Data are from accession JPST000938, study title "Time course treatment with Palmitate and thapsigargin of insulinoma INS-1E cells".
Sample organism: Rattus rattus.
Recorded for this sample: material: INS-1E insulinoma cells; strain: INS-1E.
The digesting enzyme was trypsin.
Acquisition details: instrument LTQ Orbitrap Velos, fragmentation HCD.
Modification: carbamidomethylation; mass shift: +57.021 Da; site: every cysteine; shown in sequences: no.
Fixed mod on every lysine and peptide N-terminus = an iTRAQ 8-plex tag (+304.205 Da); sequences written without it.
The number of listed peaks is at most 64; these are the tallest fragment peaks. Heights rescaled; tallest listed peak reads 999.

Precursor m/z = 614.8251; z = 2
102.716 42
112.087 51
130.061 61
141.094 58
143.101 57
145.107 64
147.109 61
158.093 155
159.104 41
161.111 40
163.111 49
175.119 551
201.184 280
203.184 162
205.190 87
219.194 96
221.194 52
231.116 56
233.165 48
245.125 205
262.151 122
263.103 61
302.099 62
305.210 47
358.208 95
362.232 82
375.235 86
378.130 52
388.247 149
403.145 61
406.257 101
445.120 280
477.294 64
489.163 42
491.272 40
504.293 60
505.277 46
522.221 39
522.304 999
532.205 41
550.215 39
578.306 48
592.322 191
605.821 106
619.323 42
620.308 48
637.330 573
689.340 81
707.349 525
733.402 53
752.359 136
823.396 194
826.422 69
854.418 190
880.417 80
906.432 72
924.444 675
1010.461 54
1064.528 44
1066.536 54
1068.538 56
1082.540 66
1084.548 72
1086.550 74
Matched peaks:
  522.304 y4
  637.330 y5
  175.119 y1
  707.349 b4
  245.125 y2-NH3
  823.396 y7
  592.322 b3
  854.418 b5
  158.093 y1-NH3
  752.359 y6
  262.151 y2
  605.821 prec-H2O^2
  406.257 b1
  358.208 y3-NH3
  375.235 y3
  689.340 b4-H2O
  826.422 a5
  477.294 b2
  302.099 int. ADD
  263.103 int. DF
  504.293 y4-H2O
  378.130 int. DDF
  112.087 immonium R-NH3
  620.308 y5-NH3
  305.210 whole tag
  505.277 y4-NH3
  619.323 y5-H2O
Rank 1: TADDFLSR, 99%
Theoretical neutral mass: 1227.6402 Da | Share of listed intensity explained: 59% | Residues the ladder does not order: none